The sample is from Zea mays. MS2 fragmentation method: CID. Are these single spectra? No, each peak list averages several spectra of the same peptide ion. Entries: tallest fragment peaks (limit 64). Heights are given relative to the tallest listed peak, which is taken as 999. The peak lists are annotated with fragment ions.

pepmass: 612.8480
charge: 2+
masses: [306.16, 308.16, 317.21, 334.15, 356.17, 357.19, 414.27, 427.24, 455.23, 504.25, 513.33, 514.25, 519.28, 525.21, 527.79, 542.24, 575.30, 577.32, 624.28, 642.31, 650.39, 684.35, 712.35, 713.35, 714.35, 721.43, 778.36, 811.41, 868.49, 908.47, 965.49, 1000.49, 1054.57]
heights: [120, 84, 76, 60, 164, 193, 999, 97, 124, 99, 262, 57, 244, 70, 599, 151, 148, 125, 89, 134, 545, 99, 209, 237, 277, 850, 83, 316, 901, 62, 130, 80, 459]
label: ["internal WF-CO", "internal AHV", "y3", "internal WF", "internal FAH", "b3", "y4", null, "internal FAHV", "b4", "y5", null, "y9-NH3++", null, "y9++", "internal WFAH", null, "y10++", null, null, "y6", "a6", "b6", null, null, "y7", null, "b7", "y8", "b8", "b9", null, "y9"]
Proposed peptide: AVWFAHVPGLK (prob. 99%)
Elemental formula: C61H89N15O12 | Monoisotopic mass: 1223.6815 Da | Matched intensity: 84% | Residues the ladder does not order: L10-K11